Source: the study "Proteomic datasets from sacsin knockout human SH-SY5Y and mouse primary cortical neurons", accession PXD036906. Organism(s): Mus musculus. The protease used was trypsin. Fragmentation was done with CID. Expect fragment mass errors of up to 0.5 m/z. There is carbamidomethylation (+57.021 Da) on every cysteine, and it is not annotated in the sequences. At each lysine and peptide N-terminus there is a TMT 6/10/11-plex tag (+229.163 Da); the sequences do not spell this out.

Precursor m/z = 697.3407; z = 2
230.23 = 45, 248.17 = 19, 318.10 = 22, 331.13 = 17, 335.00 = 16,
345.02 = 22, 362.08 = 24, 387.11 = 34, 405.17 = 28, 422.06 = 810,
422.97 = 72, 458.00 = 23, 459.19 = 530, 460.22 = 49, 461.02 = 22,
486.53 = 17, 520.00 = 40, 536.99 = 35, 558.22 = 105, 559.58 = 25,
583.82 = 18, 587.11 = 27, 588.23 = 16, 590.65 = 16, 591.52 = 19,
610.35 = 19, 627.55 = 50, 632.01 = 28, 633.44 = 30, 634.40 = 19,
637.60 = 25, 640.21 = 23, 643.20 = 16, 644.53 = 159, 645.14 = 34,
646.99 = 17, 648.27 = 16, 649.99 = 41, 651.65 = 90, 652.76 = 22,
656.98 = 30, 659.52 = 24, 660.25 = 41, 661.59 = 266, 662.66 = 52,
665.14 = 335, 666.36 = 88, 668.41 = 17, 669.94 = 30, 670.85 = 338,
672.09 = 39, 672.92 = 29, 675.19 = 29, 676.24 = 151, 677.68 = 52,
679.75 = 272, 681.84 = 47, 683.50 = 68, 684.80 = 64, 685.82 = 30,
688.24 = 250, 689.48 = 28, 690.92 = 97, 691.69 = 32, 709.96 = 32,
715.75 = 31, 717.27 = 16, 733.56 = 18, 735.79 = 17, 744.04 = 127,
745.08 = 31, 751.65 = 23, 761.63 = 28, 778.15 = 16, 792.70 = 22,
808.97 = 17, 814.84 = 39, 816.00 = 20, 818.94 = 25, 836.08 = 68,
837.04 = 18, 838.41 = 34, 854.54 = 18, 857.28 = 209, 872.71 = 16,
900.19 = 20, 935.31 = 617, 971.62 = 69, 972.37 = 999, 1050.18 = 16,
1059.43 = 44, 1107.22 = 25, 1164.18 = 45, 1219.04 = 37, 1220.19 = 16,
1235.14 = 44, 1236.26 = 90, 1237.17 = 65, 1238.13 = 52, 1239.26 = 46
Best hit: GGDVWLDSCR - 0.99
Modifications: only the fixed ones; Formula: C56[13C]4H93N16[15N]O19S; Calculated mass: 1392.6659 Da; Error: +0.7 ppm; Intensity explained: 46%; Backbone bonds with an ion: 5 of 9; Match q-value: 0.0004; From protein: Cell migration-inducing and hyaluronan-binding protein (Cemip, Q8BI06); Protein positions: 798-807; Order not shown by the fragments: G1-D3, W5-L6, C9-R10
Matched peaks: 318.10 is y2-NH3+, 335.00 is y2+, 422.06 is y3+, 422.97 is y3+ isotope, 459.19 is b3+, 460.22 is b3+ isotope, 558.22 is b4+, 688.24 is parent-H2O++, 857.28 is b6+, 935.31 is y7+, 972.37 is b7+, 1059.43 is b8+